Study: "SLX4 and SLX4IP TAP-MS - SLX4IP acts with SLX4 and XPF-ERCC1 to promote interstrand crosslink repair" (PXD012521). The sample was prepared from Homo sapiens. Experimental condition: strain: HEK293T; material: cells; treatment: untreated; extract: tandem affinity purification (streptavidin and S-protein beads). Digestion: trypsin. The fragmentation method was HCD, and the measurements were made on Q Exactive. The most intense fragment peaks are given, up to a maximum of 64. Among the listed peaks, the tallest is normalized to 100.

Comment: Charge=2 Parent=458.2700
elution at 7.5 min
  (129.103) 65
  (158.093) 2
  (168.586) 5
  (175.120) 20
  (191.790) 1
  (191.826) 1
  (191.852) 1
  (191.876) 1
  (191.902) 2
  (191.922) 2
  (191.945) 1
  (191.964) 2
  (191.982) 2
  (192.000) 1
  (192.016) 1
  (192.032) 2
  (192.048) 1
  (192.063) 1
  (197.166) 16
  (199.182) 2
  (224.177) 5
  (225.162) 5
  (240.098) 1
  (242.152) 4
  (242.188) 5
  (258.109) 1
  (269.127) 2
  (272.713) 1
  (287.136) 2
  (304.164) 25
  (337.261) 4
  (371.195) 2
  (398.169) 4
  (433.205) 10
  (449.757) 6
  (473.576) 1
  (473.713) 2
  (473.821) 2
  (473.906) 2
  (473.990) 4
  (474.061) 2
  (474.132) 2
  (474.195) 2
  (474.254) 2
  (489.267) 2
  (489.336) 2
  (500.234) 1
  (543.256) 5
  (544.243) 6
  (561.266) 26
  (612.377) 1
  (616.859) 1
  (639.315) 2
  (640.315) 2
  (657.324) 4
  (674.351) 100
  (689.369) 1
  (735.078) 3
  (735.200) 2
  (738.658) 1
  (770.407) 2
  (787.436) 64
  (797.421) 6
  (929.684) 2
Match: KLLQEER (high)
PTMs: none
Share of listed intensity explained: 65%
Backbone bonds with an ion: 6 of 6
What each peak is: 158.093: y1-NH3+, 175.120: y1+, 224.177: b2-H2O+, 225.162: b2-NH3+, 240.098: int QE-H2O, 242.152: int LQ, 242.188: b2+, 258.109: int QE, 287.136: y2-NH3+, 304.164: y2+, 337.261: b3-H2O+, 371.195: int LQE, 433.205: y3+, 449.757: precursor-NH3++, 543.256: y4-H2O+, 544.243: y4-NH3+, 561.266: y4+, 612.377: b5+, 657.324: y5-NH3+, 674.351: y5+, 770.407: y6-NH3+, 787.436: y6+